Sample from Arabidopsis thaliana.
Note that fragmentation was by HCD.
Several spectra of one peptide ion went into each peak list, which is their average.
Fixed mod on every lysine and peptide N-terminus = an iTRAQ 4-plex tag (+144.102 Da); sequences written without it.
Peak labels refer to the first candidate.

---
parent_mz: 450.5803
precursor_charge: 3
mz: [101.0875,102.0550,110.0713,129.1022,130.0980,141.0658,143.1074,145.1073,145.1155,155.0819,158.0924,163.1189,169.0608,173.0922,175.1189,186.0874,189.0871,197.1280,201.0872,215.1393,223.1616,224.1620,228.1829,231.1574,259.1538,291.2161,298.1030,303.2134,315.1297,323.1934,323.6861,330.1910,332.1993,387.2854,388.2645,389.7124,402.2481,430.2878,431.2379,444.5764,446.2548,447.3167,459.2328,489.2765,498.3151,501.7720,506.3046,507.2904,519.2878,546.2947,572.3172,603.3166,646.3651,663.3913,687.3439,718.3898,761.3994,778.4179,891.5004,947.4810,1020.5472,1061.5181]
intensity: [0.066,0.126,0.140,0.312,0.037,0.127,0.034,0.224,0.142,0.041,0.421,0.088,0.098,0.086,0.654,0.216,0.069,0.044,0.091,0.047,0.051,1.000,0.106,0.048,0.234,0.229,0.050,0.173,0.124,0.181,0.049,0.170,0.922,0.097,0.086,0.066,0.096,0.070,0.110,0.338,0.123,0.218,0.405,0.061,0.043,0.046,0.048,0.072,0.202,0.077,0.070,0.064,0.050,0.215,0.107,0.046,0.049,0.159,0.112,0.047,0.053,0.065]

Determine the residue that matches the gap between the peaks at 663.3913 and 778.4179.
The spacing comes out at 115.0266. That corresponds to aspartate (D), residue mass 115.0269.

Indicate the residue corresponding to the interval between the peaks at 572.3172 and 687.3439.
Subtraction gives 115.0267, which matches the residue mass of aspartate (D) (115.0269).

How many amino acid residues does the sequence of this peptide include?
The peptide has 9 residues.

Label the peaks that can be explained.
175.1189 y1 | 447.3167 y2 | 224.1620 y2++ | 663.3913 y4 | 332.1993 y4++ | 778.4179 y5 | 389.7124 y5++ | 891.5004 y6 | 446.2548 y6++ | 1020.5472 y7 | 546.2947 y8++ | 259.1538 b1 | 330.1910 b2 | 459.2328 b3 | 572.3172 b4 | 687.3439 b5 | 158.0924 y1-NH3 | 430.2878 y2-NH3 | 646.3651 y4-NH3 | 323.1934 y4-H2O++ | 323.6861 y4-NH3++ | 761.3994 y5-NH3 | 501.7720 y7-H2O++ | 231.1574 a1 | 431.2379 a3 | 444.5764 prec-H2O+++ | 173.0922 internal AE-CO | 201.0872 internal AE | 402.2481 internal EK | 489.2765 internal SEK | 102.0550 imm. E | 145.1073 whole tag

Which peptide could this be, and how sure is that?
NAELDSEKR
Estimated confidence: 0.99